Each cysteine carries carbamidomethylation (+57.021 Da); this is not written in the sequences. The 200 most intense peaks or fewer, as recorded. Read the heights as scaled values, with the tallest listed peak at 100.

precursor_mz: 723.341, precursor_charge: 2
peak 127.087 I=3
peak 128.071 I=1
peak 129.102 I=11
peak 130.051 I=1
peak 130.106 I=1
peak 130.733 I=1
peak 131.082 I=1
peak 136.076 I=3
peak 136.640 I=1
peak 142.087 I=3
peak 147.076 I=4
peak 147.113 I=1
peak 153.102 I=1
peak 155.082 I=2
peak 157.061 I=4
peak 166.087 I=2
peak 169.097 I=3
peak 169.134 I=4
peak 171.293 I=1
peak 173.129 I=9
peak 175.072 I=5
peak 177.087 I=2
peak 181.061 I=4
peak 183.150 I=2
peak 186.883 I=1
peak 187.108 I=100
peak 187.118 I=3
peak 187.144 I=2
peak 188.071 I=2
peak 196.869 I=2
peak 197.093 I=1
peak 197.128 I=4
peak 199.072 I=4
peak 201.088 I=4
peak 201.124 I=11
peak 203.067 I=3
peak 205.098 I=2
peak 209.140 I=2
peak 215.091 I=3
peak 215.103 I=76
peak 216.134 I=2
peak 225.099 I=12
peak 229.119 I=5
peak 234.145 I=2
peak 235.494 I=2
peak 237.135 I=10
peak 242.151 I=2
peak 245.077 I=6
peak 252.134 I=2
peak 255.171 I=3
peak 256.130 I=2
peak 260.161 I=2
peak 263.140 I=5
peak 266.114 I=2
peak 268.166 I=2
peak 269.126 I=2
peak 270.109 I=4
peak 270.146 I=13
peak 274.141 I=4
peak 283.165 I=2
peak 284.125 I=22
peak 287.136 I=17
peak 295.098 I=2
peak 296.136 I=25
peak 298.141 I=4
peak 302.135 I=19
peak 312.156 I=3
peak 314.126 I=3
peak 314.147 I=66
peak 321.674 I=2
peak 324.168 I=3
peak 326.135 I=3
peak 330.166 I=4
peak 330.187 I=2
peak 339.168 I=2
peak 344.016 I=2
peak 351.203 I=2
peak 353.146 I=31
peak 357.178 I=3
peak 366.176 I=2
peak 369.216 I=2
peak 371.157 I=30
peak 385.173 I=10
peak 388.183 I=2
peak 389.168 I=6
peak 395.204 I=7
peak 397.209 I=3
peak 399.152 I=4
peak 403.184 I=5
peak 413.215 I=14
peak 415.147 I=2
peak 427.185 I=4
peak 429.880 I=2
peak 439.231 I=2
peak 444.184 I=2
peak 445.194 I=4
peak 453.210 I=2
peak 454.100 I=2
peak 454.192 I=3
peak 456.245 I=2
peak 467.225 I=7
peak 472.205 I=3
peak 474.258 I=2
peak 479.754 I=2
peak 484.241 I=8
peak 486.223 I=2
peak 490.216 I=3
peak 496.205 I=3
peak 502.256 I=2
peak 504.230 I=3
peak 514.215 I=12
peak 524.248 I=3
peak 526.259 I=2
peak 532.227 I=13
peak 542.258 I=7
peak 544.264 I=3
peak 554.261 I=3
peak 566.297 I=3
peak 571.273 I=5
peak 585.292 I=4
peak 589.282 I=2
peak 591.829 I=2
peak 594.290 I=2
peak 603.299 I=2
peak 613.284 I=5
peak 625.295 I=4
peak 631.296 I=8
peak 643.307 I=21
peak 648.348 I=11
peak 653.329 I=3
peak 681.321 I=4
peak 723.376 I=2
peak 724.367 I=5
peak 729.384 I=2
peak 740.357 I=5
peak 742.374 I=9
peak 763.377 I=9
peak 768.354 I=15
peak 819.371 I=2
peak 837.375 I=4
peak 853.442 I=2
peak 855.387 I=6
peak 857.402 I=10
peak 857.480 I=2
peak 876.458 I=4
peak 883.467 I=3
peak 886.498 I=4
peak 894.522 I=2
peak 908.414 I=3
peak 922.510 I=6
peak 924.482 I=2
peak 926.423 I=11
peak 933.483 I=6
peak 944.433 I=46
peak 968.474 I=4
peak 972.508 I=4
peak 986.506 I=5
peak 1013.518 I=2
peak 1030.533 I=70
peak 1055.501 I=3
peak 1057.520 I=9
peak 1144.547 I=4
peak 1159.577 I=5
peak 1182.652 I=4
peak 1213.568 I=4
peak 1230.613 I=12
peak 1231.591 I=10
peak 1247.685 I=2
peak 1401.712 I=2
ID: DVSSISDVTEVHSA
Confidence in the match: almost certain
Not ruled out: none close
Modified residues: none
Elemental formula: C59H96N16O26
Monoisotopic mass: 1444.6682 Da
Matched intensity: 54%
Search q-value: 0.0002
Protein: Probable electron transfer flavoprotein subunit alpha, mitochondrial (F27D4.1, Q93615)
Location: 129-142
Species: Caenorhabditis elegans
Stretches of unproven order: D1-V2, S13-A14
Explained peaks: a2 (187.108) | b2 (215.103) | y3 (314.147) | y9 (944.433) | b4-18 (371.157) | y3-18 (296.136) | b3-18 (284.125) | y6 (643.307) | b3 (302.135) | y4 (413.215) | int. HS (225.099) | y9-18 (926.423) | int. SI (201.124) | y12 (1231.591) | y8 (857.402) | int. VH (237.135) | y10 (1057.520) | int. SI-28 (173.129) | y7 (742.374) | b5-18 (484.241) | int. TEVH (467.225) | y4-18 (395.204) | y5 (542.258) | b4 (389.168) | int. SISD (403.184) | int. SS (175.072) | int. EV (229.119) | b6-18 (571.273) | y11 (1144.547) | int. DVTE (445.194) | int. VTE (330.166) | y6-18 (625.295) | y12-18 (1213.568) | int. SS-18 (157.061) | int. SS-28 (147.076) | a3 (274.141) | int. VHS (324.168) | int. SD (203.067) | y5-18 (524.248) | int. VTE-18 (312.156) | b6 (589.282) | int. EVH (366.176) | a5 (474.258) | b5 (502.256) | int. VH-28 (209.140) | int. EVHS (453.210) | y2 (177.087) | b2-18 (197.093)

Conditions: The material is from Caenorhabditis elegans. Sample details: strain: syp-4::ha(ie29); gfp::cosa-1(meIs8); genotype: HA-tagged SYP-4, GFP-tagged COSA-1; material: meiotic nuclei from germline; time: young adult (48 hours after L1); medium: peptone-enriched nematode growth medium with E. coli OP50; treatment: bait: anti-HA antibody (SYP-4::HA); extract: anti-HA immunoprecipitation, in-gel digestion. Proteins were subjected to digestion with chymotrypsin.